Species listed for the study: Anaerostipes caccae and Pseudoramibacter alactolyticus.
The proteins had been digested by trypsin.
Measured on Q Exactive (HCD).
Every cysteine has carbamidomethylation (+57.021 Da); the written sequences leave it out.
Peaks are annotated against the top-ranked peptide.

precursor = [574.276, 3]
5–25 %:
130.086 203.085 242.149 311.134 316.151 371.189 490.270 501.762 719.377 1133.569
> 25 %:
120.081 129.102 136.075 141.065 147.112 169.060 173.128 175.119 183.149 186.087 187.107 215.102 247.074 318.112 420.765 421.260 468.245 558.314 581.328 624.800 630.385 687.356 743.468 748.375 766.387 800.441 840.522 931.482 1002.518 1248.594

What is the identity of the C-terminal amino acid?
Residue: arginine (R).

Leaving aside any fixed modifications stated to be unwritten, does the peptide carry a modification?
Nope.

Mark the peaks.
175.12: y1, 421.26: y3, 558.31: y4, 687.36: y5, 800.44: y6, 931.48: y7, 1002.52: y8, 501.76: y8^2, 1133.57: y9, 1248.59: y10, 624.80: y10^2, 186.09: b2, 169.06: b2-NH3, 187.11: internal VD-CO, 203.09: internal MA, 215.10: internal VD, 247.07: internal DM, 316.15: internal TVD, 318.11: internal DMA, 120.08: immonium F

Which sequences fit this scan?
ANSTVDMAMLEHFVR
ID confidence: 99%